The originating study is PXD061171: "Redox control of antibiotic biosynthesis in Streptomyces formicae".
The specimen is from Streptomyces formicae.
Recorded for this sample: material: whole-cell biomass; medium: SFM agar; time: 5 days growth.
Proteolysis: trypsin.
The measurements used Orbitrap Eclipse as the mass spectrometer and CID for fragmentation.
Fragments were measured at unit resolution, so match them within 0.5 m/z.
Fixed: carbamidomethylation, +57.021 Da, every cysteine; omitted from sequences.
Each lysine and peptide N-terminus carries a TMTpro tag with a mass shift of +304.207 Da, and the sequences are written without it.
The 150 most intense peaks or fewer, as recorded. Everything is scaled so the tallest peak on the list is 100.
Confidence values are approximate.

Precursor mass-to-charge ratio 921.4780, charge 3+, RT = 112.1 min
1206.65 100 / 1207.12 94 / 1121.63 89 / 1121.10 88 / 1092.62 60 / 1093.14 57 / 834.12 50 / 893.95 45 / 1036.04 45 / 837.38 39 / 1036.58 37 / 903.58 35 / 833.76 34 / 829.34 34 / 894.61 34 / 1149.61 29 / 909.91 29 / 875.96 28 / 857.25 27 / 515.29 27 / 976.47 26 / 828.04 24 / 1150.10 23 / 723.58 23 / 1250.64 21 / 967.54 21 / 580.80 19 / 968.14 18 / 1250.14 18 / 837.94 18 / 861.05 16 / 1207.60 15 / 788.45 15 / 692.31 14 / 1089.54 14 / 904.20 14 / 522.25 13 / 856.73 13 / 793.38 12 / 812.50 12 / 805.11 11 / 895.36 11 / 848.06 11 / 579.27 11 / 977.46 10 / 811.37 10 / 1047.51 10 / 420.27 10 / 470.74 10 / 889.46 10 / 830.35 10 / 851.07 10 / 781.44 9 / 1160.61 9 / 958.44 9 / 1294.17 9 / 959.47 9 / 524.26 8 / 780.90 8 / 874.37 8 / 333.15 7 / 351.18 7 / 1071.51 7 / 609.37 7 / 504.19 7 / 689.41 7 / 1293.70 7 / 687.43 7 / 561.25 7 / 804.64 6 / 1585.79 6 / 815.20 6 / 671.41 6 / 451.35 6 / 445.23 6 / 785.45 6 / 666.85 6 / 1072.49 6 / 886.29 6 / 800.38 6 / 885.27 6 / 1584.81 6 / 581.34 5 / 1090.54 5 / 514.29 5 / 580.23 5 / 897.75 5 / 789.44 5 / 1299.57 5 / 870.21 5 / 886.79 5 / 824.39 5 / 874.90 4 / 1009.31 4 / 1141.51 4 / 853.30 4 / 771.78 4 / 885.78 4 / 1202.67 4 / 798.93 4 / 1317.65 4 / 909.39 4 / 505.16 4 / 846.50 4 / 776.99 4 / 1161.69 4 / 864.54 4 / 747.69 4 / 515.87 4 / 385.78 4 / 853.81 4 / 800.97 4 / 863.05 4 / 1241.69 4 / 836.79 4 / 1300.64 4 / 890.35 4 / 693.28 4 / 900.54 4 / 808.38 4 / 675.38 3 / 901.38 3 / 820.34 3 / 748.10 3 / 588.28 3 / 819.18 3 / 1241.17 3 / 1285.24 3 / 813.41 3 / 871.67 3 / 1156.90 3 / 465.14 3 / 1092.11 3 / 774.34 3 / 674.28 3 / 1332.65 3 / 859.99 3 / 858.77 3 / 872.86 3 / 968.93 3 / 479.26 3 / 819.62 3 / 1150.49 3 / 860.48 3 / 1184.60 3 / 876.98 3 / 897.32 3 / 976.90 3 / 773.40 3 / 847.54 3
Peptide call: DPATVTSALGDLDLLFHLGGNSSGT
Match confidence: secure, 99%
Modified residues: only the fixed ones | Formula: C114[13C]7H193N29[15N]2O42 | Calculated mass: 2761.4095 Da | Intensity explained: 39% | Bond coverage: 20 of 24 | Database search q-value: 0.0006 | Neutral mass: 2761.412 Da | Residues whose order the peaks leave open: P2-A3, S7-A8, L15-F16, G24-T25
Fragment matches: 333.15 [y(4)-18], 351.18 [y(4)], 420.27 [b(1)], 465.14 [y(5)], 504.19 [y(6)-18], 522.25 [y(6)], 579.27 [y(7)], 580.23 [y(7) 13C], 588.28 [b(3)], 674.28 [y(8)-18], 689.41 [b(4)], 692.31 [y(8)], 693.28 [y(8) 13C], 723.58 [b(12)^2], 773.40 [y(15)^2], 788.45 [b(5)], 789.44 [b(5) 13C], 811.37 [y(9)-18], 829.34 [y(9)], 830.35 [y(9) 13C], 837.38 [b(14)^2], 889.46 [b(6)], 890.35 [b(6) 13C], 893.95 [y(18)^2 or b(15)^2], 967.54 [b(16)^2], 976.47 [y(10) or b(7)], 1036.04 [b(17)^2], 1047.51 [b(8)], 1071.51 [y(11)-18], 1089.54 [y(11)], 1090.54 [y(11) 13C], 1092.62 [b(18)^2], 1121.10 [b(19)^2], 1149.61 [b(20)^2], 1160.61 [b(9)], 1161.69 [b(9) 13C], 1202.67 [y(12)], 1206.65 [b(21)^2], 1250.64 [b(22)^2], 1294.17 [b(23)^2], 1317.65 [y(13)], 1332.65 [b(11)]